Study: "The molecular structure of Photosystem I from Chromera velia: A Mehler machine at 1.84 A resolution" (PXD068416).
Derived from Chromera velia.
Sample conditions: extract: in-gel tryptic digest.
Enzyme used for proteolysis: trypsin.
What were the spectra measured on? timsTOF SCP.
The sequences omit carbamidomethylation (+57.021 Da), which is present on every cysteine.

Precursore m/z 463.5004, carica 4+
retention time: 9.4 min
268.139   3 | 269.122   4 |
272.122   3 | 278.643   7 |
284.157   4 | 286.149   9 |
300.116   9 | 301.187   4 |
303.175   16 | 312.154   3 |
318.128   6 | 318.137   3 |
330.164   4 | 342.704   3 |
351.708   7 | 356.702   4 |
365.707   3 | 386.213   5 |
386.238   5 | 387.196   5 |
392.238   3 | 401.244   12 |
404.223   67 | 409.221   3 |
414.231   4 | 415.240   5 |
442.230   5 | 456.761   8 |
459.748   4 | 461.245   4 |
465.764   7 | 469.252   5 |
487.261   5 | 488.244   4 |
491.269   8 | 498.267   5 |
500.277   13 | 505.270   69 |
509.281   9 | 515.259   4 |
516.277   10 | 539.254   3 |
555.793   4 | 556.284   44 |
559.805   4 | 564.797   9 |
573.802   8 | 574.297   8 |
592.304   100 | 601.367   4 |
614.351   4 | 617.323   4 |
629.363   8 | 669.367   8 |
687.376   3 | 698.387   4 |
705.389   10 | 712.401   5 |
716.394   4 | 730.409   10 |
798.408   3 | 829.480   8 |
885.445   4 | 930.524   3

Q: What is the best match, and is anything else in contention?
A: SKGKDITVTSELSTTQR
Confidence: very high

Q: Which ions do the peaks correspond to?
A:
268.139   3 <?> | 269.122   4 <?> |
272.122   3 <?> | 278.643   7 <?> |
284.157   4 <?> | 286.149   9 <y2-NH3> |
300.116   9 <internal-TSE-H2O> | 301.187   4 <?> |
303.175   16 <y2> | 312.154   3 <internal-DIT-H2O> |
318.128   6 <internal-TSE> | 318.137   3 <?> |
330.164   4 <internal-DIT> | 342.704   3 <?> |
351.708   7 <?> | 356.702   4 <b7-H2O^2> |
365.707   3 <b7^2> | 386.213   5 <y3-H2O> |
386.238   5 <?> | 387.196   5 <y3-NH3> |
392.238   3 <?> | 401.244   12 <b4> |
404.223   67 <y3> | 409.221   3 <?> |
414.231   4 <internal-GKDI> | 415.240   5 <b8^2> |
442.230   5 <?> | 456.761   8 <b9-H2O^2> |
459.748   4 <?> | 461.245   4 <?> |
465.764   7 <b9^2> | 469.252   5 <?> |
487.261   5 <y4-H2O> | 488.244   4 <y4-NH3> |
491.269   8 <?> | 498.267   5 <b5-H2O> |
500.277   13 <b10-H2O^2> | 505.270   69 <y4> |
509.281   9 <b10^2> | 515.259   4 <?> |
516.277   10 <b5> | 539.254   3 <?> |
555.793   4 <?> | 556.284   44 <?> |
559.805   4 <?> | 564.797   9 <b11-H2O^2> |
573.802   8 <b11^2> | 574.297   8 <y5-H2O> |
592.304   100 <y5> | 601.367   4 <a6> |
614.351   4 <?> | 617.323   4 <?> |
629.363   8 <b6> | 669.367   8 <?> |
687.376   3 <y6-H2O> | 698.387   4 <?> |
705.389   10 <y6> | 712.401   5 <b7-H2O> |
716.394   4 <?> | 730.409   10 <b7> |
798.408   3 <?> | 829.480   8 <b8> |
885.445   4 <?> | 930.524   3 <b9>

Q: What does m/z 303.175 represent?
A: The ion y2 accounts for m/z 303.175: the last 2 residues (QR), charge 1+.

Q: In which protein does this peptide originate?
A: photosystem I (psaB, D9IXI4), residues 318 to 334.